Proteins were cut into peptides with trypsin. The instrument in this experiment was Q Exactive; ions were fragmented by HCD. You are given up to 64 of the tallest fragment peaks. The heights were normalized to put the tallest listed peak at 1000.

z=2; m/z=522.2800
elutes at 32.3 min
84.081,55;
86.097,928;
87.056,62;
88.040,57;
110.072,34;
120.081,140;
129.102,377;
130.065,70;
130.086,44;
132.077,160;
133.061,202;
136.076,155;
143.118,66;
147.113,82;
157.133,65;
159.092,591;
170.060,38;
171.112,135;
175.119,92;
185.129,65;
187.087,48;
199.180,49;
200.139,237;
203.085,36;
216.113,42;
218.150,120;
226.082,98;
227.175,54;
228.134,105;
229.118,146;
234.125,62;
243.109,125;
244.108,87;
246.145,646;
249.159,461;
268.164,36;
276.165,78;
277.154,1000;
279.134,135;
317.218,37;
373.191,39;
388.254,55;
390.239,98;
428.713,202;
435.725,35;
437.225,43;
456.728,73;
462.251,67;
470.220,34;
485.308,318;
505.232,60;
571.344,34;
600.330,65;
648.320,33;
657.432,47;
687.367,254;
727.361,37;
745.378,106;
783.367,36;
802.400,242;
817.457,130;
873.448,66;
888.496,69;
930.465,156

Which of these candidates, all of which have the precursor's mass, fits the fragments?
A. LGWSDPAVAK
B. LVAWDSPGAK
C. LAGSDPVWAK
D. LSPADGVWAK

A = LGWSDPAVAK.

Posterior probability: 0.99
Peak annotations: immonium K-NH3 84.08 | immonium L/I 86.10 | immonium D 88.04 | y1-H2O 129.10 | y1-NH3 130.09 | a2 143.12 | y1 147.11 | immonium W 159.09 | b2 171.11 | y2-H2O 200.14 | y2 218.15 | internal PAV 268.16 | y3 317.22 | y4 388.25 | y8-NH3++ 428.71 | y8++ 437.23 | y9-H2O++ 456.73 | y5 485.31 | y6 600.33 | y7 687.37 | y8 873.45 | y9 930.47